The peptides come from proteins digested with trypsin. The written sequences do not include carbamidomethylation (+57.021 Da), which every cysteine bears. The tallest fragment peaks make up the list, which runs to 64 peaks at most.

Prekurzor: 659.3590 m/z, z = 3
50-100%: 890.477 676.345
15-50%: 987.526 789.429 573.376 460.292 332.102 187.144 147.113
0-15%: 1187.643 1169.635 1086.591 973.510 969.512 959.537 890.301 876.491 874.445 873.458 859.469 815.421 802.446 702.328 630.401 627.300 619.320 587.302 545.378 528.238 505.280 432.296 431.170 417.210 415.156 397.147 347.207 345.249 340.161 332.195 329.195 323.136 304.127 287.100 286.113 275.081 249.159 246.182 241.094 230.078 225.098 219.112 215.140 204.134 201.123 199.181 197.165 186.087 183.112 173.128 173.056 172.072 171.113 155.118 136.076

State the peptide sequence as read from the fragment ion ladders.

The 3+ precursor ion, m/z 659.3590, has neutral mass 1975.055 Da.

Reading from the C-terminal end, the y series starts at water plus a proton (19.018):
y1 147.113: +128.095 = K
y2 246.182: +99.069 = V
y3 345.249: +99.067 = V
y4 505.280: +160.031 = C(+57.02)
y5 619.320: +114.040 = N
y6 676.345: +57.025 = G
y7 789.429: +113.084 = L/I
y8 890.477: +101.048 = T
Interval from the last y ion to the full peptide (MH+): 1085.59 = an unread stretch

b series (read from the N-terminus; start 1.007, a proton):
b(n) 347.207: +346.200 = an unread stretch
b(n) 460.292: +113.085 = L/I
b(n) 573.376: +113.084 = L/I
b(n) 630.401: +57.025 = G
b(n) 802.446: +172.045 = perhaps D + G (order unknown)
b(n) 859.469: +57.023 = G
b(n) 987.526: +128.057 = Q
b(n) 1086.591: +99.065 = V
b(n) 1187.643: +101.052 = T

Putting the steps together: [gap 346.200]LLG[gap 172.045]GQVTLGNCVVK. This is not a full sequence. Any L could be I.

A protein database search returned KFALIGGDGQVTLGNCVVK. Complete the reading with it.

346.200 = KFA (calculated 346.200)
172.045 = GD (calculated 172.048)
The whole peptide comes to 1975.056 Da, against 1975.055 measured.

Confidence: 99%
Explained peaks: 147.113 (y1); 171.113 (internal IG); 172.072 (internal GN); 173.056 (internal GD); 173.128 (y3++); 183.112 (internal VT-H2O); 186.087 (internal GQ); 187.144 (internal TL-CO); 201.123 (internal VT); 215.140 (internal TL); 219.112 (internal FA); 230.078 (internal GGD); 246.182 (y2); 275.081 (internal NC); 287.100 (internal GGDG); 329.195 (b3-H2O); 332.102 (internal GNC); 332.195 (internal FAL); 345.249 (y3); 347.207 (b3); 431.170 (internal GNCV); 432.296 (a4); 460.292 (b4); 505.280 (y4); 545.378 (a5); 573.376 (b5); 619.320 (y5); 630.401 (b6); 676.345 (y6); 789.429 (y7); 802.446 (b8); 859.469 (b9); 873.458 (y8-NH3); 890.477 (y8); 959.537 (a10); 969.512 (b10-H2O); 987.526 (b10); 1086.591 (b11); 1169.635 (b12-H2O); 1187.643 (b12)